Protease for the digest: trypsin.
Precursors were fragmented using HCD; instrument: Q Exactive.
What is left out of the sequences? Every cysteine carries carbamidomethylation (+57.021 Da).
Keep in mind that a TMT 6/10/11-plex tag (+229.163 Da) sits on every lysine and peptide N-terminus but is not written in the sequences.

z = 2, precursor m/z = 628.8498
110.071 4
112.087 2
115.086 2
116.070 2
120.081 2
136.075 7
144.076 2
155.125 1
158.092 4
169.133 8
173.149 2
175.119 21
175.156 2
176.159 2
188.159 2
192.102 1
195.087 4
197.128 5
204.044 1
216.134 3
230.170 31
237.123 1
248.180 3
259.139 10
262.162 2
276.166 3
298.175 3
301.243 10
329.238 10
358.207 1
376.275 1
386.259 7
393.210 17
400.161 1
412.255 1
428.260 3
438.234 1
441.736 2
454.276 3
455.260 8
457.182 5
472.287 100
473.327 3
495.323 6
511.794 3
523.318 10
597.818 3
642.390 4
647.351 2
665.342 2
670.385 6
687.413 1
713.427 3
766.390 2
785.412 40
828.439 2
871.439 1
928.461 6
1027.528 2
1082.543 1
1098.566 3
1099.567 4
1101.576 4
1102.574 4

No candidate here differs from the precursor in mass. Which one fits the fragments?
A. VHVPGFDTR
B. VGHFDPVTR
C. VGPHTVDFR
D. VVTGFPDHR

B.

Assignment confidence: 99%
Peak identities: y1 175.12, y2 276.17, y4 472.29, y7 871.44, y8 928.46, b1 329.24, b2 386.26, b3 523.32, b4 670.39, b5 785.41, b5++ 393.21, b6++ 441.74, y1-NH3 158.09, y2-NH3 259.14, y3-NH3 358.21, y4-H2O 454.28, y4-NH3 455.26, a1 301.24, a3 495.32, a4 642.39, PV-CO internal 169.13, GH internal 195.09, PV internal 197.13, PVT internal 298.18, HFD internal 400.16, GHFD internal 457.18, Imm-H 110.07, Imm-R-NH3 112.09, Imm-F 120.08, intact tag 230.17